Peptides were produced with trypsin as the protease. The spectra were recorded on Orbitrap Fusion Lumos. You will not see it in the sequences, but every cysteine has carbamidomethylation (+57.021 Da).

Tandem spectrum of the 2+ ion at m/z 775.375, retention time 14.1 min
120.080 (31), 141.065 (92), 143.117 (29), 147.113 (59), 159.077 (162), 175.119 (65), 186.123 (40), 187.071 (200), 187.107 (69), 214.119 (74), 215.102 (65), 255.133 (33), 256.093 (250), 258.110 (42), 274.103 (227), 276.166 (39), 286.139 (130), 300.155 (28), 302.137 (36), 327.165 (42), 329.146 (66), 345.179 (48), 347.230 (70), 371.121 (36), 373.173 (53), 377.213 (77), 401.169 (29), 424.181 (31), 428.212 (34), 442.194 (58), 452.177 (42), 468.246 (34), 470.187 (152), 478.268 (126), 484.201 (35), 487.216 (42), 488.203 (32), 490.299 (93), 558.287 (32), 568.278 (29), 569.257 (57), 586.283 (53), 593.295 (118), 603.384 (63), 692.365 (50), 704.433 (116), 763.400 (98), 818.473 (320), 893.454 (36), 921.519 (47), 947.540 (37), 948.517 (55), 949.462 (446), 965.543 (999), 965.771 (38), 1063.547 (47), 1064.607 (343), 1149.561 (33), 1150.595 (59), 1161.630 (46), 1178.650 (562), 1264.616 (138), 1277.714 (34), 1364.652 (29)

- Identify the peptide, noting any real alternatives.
  * DAVDSLGEAVDMSIK (0.99)

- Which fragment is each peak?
  - y1, 147.113
- a2, 159.077
- b2, 187.071
- int. GEA, 258.110
- b3, 286.139
- int. LGE, 300.155
- int. VDS, 302.137
- y3, 347.230
- a4, 373.173
- b4, 401.169
- b5-H2O, 470.187
- y4, 478.268
- b5, 488.203
- y5, 593.295
- y6, 692.365
- y7, 763.400
- y9, 949.462
- y12, 1264.616